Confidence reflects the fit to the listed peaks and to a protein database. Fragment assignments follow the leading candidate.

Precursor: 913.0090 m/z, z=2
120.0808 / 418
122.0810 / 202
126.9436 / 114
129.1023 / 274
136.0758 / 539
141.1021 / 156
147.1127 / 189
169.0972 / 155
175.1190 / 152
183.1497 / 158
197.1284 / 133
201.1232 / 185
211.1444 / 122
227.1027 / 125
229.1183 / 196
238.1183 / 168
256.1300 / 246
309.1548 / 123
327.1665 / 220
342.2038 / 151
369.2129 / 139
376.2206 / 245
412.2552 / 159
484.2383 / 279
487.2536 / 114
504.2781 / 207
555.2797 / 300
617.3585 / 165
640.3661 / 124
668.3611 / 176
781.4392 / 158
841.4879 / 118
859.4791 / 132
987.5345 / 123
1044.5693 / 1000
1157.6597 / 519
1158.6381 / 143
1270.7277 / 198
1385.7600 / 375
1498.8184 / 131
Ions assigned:
1044.57: y_9
1157.66: y_10
1385.76: y_12
555.28: b_6
484.24: internal-PSALD
129.10: y_1-H2O
256.13: b_3
376.22: y_3
327.17: b_4
504.28: y_4
1270.73: y_11
229.12: internal-LD
147.11: y_1
201.12: internal-LD-CO
668.36: b_7
238.12: b_3-H2O
617.36: y_5
412.26: internal-LLGQ
781.44: b_8
141.10: a_2
169.10: b_2
342.20: internal-LDL
369.21: internal-PSAL
859.48: y_7
1498.82: y_13
640.37: a_7
309.15: b_4-H2O
987.53: y_8
841.49: y_7-H2O
487.25: y_4-NH3
Possible sequences:
1) APSALDLLGQELLQTQK (99%)
Neutral mass: 1824.003 Da
Order taken from the database: A1-P2, E11-L12, T15-Q16

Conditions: The proteins underwent trypsin digestion. The data were collected using HCD fragmentation.